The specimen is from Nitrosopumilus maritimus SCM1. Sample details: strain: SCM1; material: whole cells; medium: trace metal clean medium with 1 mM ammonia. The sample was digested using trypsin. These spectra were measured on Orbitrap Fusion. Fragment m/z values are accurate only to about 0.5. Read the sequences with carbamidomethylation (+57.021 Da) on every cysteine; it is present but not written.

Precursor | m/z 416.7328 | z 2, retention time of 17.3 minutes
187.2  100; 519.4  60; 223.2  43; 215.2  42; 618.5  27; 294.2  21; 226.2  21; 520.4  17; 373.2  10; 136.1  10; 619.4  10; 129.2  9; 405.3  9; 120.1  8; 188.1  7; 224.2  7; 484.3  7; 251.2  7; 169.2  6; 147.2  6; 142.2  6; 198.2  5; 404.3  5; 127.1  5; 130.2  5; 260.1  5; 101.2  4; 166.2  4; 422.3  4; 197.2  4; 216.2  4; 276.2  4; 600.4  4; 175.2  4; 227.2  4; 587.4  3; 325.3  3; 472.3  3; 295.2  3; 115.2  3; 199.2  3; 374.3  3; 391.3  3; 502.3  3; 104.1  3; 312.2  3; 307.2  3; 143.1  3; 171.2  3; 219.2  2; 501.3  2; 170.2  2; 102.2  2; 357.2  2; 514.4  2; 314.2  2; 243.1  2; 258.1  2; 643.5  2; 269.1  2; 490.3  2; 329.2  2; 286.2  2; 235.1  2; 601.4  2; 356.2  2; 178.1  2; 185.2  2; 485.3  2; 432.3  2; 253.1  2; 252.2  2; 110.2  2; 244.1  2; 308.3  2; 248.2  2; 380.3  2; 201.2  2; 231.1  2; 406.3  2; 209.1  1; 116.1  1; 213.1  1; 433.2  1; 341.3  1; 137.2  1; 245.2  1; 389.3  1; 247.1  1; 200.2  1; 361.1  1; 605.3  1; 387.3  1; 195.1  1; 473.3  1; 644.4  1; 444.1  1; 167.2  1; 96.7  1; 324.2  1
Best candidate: DVVPQFK (almost certain)
Precursor error: +2.4 ppm; Intensity explained: 53%
Identified fragments: 120.1 -> imm(F), 129.2 -> y1-H2O, 147.2 -> y1, 187.2 -> a2, 215.2 -> b2, 276.2 -> y2-H2O, 294.2 -> y2, 314.2 -> b3, 404.3 -> y3-H2O, 405.3 -> y3-NH3, 406.3 -> y3-NH3 iso1, 422.3 -> y3, 502.3 -> y4-NH3, 519.4 -> y4, 520.4 -> y4 iso1, 618.5 -> y5, 619.4 -> y5 iso1